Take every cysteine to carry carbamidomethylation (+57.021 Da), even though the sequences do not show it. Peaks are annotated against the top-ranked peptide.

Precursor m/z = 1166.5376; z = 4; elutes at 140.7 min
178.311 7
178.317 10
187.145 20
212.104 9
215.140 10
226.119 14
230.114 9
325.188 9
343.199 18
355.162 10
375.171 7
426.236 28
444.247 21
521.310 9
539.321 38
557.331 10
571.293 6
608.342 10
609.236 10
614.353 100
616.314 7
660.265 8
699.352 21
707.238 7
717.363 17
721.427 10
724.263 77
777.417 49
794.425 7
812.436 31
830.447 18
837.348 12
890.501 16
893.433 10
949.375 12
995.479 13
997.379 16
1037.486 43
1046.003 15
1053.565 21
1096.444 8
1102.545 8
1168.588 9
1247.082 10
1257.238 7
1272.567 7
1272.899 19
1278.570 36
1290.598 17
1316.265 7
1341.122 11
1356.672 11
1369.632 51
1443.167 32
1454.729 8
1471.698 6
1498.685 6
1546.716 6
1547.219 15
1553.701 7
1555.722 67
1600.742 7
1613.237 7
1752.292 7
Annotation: 187.145 -> a2 | 212.104 -> internal QT-H2O | 215.140 -> b2 | 226.119 -> internal PQ | 230.114 -> internal QT | 325.188 -> b3-H2O | 343.199 -> b3 | 355.162 -> internal PEQ | 375.171 -> internal TIC | 426.236 -> b4-H2O | 444.247 -> b4 | 539.321 -> b5-H2O | 557.331 -> b5 | 609.236 -> internal PSM(ox)YN | 614.353 -> y5 | 699.352 -> b6-H2O | 717.363 -> b6 | 724.263 -> internal PSM(ox)YND | 777.417 -> y6 | 812.436 -> b7-H2O | 830.447 -> b7 | 890.501 -> y7 | 893.433 -> y15^2 | 995.479 -> y17^2 | 1037.486 -> y27^3 | 1046.003 -> y18^2 | 1053.565 -> y8 | 1102.545 -> y19^2 | 1168.588 -> y9 | 1247.082 -> y21^2 | 1278.570 -> y33^3 | 1290.598 -> y22^2 | 1316.265 -> y34^3 | 1341.122 -> y23^2 | 1356.672 -> y11 | 1369.632 -> y24^2 | 1443.167 -> y25^2 | 1471.698 -> y12 | 1498.685 -> y26-NH3^2 | 1546.716 -> y27-H2O^2 | 1547.219 -> y27-NH3^2 | 1553.701 -> b13 | 1555.722 -> y27^2 | 1600.742 -> y13 | 1613.237 -> y28^2
Candidates: {"TIQTICLPSM(ox)YNDPQFGTSCEITGFGKEN(deam)STDYLYPEQLK": "good", "TIQTICLP(ox)SMYNDPQFGTSCEITGFGKEN(deam)STDYLYPEQLK": "speculative"}
Chemical formula: C204H308N48O71S3 | Theoretical neutral mass: 4662.1128 Da | Mass error: +1.8 ppm | Matched intensity: 84% | Cleavages seen: 25 of 39 | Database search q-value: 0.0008 | Precursor neutral mass: 4662.121 Da | Residues whose order the peaks leave open: T1-I2, P8-N12, P14-Q15, C20-E21, G24-F25, G26-K27, S30-T31, P36-K40

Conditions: Sample organism: Homo sapiens. Experimental condition: method: Orbitrap Fusion Lumos, trypsin digest, EThcD. Peptides were produced with trypsin as the protease. How were the ions fragmented? By HCD.